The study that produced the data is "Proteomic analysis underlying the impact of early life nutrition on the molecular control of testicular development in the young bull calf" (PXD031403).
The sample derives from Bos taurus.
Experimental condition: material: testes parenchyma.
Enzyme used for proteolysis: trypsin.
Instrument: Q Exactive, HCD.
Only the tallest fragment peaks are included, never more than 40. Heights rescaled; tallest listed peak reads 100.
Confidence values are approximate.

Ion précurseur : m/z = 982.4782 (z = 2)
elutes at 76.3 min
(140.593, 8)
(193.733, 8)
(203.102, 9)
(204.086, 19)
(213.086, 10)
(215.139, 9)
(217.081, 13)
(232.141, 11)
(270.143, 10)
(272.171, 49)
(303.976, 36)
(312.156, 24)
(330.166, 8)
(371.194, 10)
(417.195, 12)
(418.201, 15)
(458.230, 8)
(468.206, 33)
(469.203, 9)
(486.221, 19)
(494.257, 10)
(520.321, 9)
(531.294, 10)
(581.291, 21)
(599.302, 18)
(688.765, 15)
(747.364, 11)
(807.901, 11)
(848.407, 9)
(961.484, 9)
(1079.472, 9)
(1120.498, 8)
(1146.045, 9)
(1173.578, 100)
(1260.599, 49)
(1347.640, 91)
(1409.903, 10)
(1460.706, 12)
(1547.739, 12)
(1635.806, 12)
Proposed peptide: DTLSSISSPDLTSELGEGR [99%]
Molecular formula: C80H134N22O35
Calculated mass: 1962.9382 Da
Mass error: +1.9 ppm
Explained intensity: 59%
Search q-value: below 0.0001
Source protein: LIM domain 7 (LMO7, A0A3Q1M7E1)
Species: Bos taurus
Stretches of unproven order: D1-T2, P9-D10, S13-E14, G16-E17, G18-R19
Peak identities:
(140.593, 8) "unassigned"
(193.733, 8) "unassigned"
(203.102, 9) "unassigned"
(204.086, 19) "unassigned"
(213.086, 10) "int(PD)"
(215.139, 9) "int(TL)"
(217.081, 13) "b_2"
(232.141, 11) "y_2"
(270.143, 10) "unassigned"
(272.171, 49) "unassigned"
(303.976, 36) "unassigned"
(312.156, 24) "b_3-H2O"
(330.166, 8) "b_3"
(371.194, 10) "unassigned"
(417.195, 12) "b_4"
(418.201, 15) "y_4"
(458.230, 8) "unassigned"
(468.206, 33) "unassigned"
(469.203, 9) "unassigned"
(486.221, 19) "b_5-H2O"
(494.257, 10) "unassigned"
(520.321, 9) "unassigned"
(531.294, 10) "y_5"
(581.291, 21) "unassigned"
(599.302, 18) "b_6-H2O"
(688.765, 15) "unassigned"
(747.364, 11) "y_7"
(807.901, 11) "unassigned"
(848.407, 9) "y_8"
(961.484, 9) "y_9"
(1079.472, 9) "unassigned"
(1120.498, 8) "unassigned"
(1146.045, 9) "unassigned"
(1173.578, 100) "y_11"
(1260.599, 49) "y_12"
(1347.640, 91) "y_13"
(1409.903, 10) "unassigned"
(1460.706, 12) "y_14"
(1547.739, 12) "y_15"
(1635.806, 12) "unassigned"